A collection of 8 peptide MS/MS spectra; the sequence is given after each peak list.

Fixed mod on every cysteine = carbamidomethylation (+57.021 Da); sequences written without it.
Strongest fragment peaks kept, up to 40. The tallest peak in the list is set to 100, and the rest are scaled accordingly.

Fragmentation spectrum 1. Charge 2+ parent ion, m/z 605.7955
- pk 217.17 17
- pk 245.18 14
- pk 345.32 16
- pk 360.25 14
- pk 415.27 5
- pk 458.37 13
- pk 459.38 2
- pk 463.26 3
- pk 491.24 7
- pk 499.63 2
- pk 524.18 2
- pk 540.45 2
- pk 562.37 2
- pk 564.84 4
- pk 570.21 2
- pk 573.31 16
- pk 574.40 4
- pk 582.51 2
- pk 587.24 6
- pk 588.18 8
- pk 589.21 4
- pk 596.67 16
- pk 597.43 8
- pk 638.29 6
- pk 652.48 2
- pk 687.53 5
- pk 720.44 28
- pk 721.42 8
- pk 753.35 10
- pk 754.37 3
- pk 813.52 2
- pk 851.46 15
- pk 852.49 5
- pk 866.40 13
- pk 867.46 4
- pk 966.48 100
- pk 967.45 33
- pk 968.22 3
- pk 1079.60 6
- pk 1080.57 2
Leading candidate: MIDMFDLPTK
Confidence in the match: 99%
Other possibilities: none
Chemical formula: C54H87N11O16S2
Observed mass: 1209.576 Da
Peaks accounted for:
  966.48 y8
  967.45 y8 M+1
  720.44 y6
  217.17 a2
  345.32 y3
  573.31 y5
  596.67 parent-H2O++
  851.46 y7
  245.18 b2
  360.25 b3
  866.40 b7
  458.37 y4
  753.35 b6
  721.42 y6 M+1
  491.24 b4
  638.29 b5
  1079.60 y9
  852.49 y7 M+1
  867.46 b7 M+1
  574.40 y5 M+1
  754.37 b6 M+1
  463.26 a4
  540.45 y9++
  459.38 y4 M+1
  1080.57 y9 M+1

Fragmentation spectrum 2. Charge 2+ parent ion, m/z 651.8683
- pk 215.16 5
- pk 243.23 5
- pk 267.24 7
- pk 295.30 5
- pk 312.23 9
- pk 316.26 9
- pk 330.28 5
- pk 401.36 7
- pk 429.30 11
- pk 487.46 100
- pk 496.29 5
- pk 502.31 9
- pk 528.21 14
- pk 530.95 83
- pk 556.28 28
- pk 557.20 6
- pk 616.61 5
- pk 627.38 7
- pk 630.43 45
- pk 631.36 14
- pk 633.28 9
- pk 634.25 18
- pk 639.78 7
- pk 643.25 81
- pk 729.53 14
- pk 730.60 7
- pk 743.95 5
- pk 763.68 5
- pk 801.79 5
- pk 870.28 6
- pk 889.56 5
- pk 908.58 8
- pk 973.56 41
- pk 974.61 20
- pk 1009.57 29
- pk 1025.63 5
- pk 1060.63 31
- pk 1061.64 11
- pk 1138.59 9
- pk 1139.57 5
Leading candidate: EISPFVQEIIK
Confidence in the match: 99%
Other possibilities: none
Chemical formula: C61H99N13O18
Observed mass: 1301.722 Da
Peaks accounted for:
  487.46 y8++
  530.95 y9++
  643.25 parent-H2O++
  630.43 y5
  973.56 y8
  1060.63 y9
  556.28 b5-H2O
  974.61 y8 M+1
  631.36 y5 M+1
  729.53 y6
  1061.64 y9 M+1
  312.23 b3-H2O
  502.31 y4
  1138.59 b10-H2O
  730.60 y6 M+1
  557.20 b5-H2O M+1
  215.16 a2
  330.28 b3
  1025.63 b9-H2O

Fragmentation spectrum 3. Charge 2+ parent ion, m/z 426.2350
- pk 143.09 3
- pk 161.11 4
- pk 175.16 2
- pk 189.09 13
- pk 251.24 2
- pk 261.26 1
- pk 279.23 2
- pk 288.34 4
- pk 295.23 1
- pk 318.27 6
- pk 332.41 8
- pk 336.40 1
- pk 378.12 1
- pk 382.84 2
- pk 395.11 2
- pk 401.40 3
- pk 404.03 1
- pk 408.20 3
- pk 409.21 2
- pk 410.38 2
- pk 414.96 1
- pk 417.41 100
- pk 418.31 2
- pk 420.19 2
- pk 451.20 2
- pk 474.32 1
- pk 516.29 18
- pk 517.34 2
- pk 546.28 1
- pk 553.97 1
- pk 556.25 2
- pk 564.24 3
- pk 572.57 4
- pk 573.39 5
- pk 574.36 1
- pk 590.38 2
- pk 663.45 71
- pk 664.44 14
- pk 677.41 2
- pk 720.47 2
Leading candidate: STFDILR
Confidence in the match: 99%
Other possibilities: none
Chemical formula: C38H62N10O12
Observed mass: 850.455 Da
Peaks accounted for:
  417.41 parent-H2O++
  663.45 y5
  516.29 y4
  664.44 y5 M+1
  189.09 b2
  332.41 y5++
  318.27 b3-H2O
  288.34 y2
  161.11 a2
  401.40 y3
  564.24 b5
  451.20 b4
  517.34 y4 M+1
  677.41 b6
  175.16 y1

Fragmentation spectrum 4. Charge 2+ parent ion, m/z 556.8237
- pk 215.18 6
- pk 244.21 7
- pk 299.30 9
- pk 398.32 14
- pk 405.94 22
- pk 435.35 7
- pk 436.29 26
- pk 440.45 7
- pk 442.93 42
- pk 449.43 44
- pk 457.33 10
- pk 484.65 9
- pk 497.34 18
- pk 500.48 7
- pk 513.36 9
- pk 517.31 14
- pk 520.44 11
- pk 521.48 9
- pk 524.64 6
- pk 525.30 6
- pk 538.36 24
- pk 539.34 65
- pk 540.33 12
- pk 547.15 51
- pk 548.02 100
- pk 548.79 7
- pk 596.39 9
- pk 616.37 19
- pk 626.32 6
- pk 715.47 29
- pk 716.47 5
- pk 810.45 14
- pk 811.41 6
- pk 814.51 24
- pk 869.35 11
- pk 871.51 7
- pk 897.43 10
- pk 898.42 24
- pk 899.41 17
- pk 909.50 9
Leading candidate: AGAVVVVNQAGK
Confidence in the match: 99%
Other possibilities: none
Chemical formula: C48H85N15O15
Observed mass: 1111.633 Da
Peaks accounted for:
  548.02 parent-H2O++
  715.47 y7
  814.51 y8
  616.37 y6
  497.34 b6
  398.32 b5
  517.31 y5
  457.33 y9++
  596.39 b7
  299.30 b4
  909.50 b10
  716.47 y7 M+1

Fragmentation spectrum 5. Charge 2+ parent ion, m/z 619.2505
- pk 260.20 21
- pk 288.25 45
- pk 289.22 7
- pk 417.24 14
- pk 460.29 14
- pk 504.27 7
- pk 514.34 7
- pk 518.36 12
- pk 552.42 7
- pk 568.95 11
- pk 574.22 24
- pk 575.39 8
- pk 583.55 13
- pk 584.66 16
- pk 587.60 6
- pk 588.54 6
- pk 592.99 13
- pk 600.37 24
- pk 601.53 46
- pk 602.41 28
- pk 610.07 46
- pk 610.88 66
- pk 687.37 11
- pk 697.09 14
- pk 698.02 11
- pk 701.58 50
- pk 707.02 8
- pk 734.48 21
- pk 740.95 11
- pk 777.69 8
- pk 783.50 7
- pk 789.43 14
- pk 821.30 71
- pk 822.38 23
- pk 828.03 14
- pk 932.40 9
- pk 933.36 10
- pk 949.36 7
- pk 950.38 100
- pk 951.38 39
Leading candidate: TWESCNGNNR
Confidence in the match: 90%
Other possibilities: none
Chemical formula: C48H72N18O19S
Observed mass: 1236.486 Da
Peaks accounted for:
  950.38 y8
  821.30 y7
  610.07 parent-H2O++
  288.25 b2
  951.38 y8 M+1
  574.22 y5
  822.38 y7 M+1
  734.48 y6
  260.20 a2
  417.24 b3
  460.29 y4
  568.95 y9++
  933.36 y8-NH3
  932.40 b8-NH3 or y8-H2O
  575.39 y5 M+1
  504.27 b4
  949.36 b8

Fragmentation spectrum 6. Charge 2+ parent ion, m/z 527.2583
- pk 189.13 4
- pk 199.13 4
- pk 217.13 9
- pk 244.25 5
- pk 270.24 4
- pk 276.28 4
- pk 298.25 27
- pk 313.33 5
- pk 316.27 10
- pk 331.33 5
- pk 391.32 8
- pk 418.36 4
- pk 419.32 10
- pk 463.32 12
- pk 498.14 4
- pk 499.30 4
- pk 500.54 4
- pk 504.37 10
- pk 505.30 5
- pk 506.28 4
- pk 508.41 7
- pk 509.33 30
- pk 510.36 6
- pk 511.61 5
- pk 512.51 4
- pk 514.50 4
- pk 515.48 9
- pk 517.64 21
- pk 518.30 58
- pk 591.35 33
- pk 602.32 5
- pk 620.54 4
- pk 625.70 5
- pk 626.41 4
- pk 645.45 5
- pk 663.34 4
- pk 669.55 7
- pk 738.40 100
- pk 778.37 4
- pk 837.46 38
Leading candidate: DTVFSLDEK
Confidence in the match: 99%
Other possibilities: none
Chemical formula: C46H72N10O18
Observed mass: 1052.502 Da
Peaks accounted for:
  738.40 y6
  518.30 parent-H2O++
  837.46 y7
  591.35 y5
  298.25 b3-H2O
  463.32 b4
  316.27 b3
  504.37 y4
  419.32 y7++
  217.13 b2
  391.32 y3
  645.45 b6-H2O
  199.13 b2-H2O
  778.37 b7
  663.34 b6
  276.28 y2
  189.13 a2

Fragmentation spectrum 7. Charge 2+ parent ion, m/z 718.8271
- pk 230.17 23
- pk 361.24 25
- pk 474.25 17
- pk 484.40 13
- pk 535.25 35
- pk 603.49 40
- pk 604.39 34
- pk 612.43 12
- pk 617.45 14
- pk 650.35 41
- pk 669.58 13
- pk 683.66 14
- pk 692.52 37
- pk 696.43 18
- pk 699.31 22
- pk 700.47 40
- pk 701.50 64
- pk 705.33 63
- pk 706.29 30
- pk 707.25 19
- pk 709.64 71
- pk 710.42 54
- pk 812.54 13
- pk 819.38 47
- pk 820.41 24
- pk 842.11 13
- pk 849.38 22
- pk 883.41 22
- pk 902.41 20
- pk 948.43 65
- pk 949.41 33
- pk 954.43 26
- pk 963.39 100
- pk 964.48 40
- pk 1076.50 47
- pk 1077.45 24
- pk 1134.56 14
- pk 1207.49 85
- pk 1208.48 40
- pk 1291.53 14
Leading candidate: TQMLNQADCLDK
Confidence in the match: 99%
Other possibilities: none
Chemical formula: C57H97N17O22S2
Observed mass: 1435.640 Da
Peaks accounted for:
  963.39 y8
  1207.49 y10
  709.64 parent-H2O++
  1076.50 y9
  650.35 y5
  1208.48 y10 M+1
  964.48 y8 M+1
  535.25 y4
  361.24 b3
  1077.45 y9 M+1
  230.17 b2
  849.38 y7
  699.31 b6-NH3
  902.41 b8
  474.25 b4

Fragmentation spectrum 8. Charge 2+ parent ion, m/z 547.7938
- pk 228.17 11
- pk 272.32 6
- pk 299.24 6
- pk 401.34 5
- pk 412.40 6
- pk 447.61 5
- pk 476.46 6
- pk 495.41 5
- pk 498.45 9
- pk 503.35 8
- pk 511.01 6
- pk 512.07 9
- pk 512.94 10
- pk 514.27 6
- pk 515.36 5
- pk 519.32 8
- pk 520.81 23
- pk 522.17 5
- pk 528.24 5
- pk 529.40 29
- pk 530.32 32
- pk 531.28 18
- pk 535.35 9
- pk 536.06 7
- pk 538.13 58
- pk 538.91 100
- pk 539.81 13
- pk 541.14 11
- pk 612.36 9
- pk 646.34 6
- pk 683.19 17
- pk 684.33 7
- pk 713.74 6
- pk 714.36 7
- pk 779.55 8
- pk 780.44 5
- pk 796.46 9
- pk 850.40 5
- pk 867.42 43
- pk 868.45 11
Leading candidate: VQALAYASGSK
Confidence in the match: 99%
Other possibilities: none
Chemical formula: C48H79N13O16
Observed mass: 1093.573 Da
Peaks accounted for:
  538.91 parent-H2O++
  867.42 y9
  868.45 y9 M+1
  228.17 b2
  498.45 y10++
  796.46 y8
  612.36 y6
  299.24 b3
  646.34 b6
  412.40 b4
  850.40 y9-NH3

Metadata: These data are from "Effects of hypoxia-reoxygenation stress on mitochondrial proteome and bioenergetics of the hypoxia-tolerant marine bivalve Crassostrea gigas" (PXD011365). Taxon: Magallana gigas. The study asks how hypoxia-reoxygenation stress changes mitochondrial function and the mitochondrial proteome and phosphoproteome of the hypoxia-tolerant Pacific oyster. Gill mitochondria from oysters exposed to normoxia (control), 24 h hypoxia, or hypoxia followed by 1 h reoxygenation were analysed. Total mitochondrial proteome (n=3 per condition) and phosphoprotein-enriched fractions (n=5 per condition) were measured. The digestion used trypsin. Fragments were measured at unit resolution, so match them within 0.5 m/z.